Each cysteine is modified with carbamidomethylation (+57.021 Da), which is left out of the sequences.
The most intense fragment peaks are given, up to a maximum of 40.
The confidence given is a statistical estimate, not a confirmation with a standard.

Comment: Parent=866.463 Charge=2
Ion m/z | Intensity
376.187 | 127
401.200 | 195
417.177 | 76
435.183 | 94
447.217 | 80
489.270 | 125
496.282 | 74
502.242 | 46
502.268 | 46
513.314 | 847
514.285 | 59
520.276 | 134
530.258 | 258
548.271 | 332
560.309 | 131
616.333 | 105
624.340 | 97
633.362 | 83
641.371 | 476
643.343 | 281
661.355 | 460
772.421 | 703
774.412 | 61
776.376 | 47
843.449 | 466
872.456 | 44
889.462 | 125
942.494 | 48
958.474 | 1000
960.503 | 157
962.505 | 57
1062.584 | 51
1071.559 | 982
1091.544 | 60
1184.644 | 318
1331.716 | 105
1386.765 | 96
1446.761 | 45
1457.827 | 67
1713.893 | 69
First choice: TAIDFLLDAMQPQIR
Confidence in the match: 0.99
Mods: none | Chemical formula: C77H126N20O23S | Monoisotopic mass: 1730.9025 Da | Share of listed intensity explained: 78% | Bonds covered: 8 of 14 | Stretches of unproven order: T1-D4, P12-R15
Matched peaks: 513.314 y4, 641.371 y5, 843.449 y7, 958.474 y8, 1071.559 y9, 1184.644 y10, 1331.716 y11, 401.200 b4, 548.271 b5, 661.355 b6, 889.462 b8, 960.503 b9, 1091.544 b10, 496.282 y4-NH3, 624.340 y5-NH3, 530.258 b5-H2O, 643.343 b6-H2O, 942.494 b9-H2O, 520.276 a5, 633.362 a6, 376.187 int(IDF), 489.270 int(IDFL)

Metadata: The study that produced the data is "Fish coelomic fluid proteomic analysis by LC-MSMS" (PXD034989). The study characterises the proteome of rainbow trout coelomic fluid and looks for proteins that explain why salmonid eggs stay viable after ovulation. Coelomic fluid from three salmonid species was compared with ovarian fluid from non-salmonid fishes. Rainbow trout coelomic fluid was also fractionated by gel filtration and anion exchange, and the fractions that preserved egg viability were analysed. Peptides were produced with trypsin as the protease. Measured on timsTOF Pro.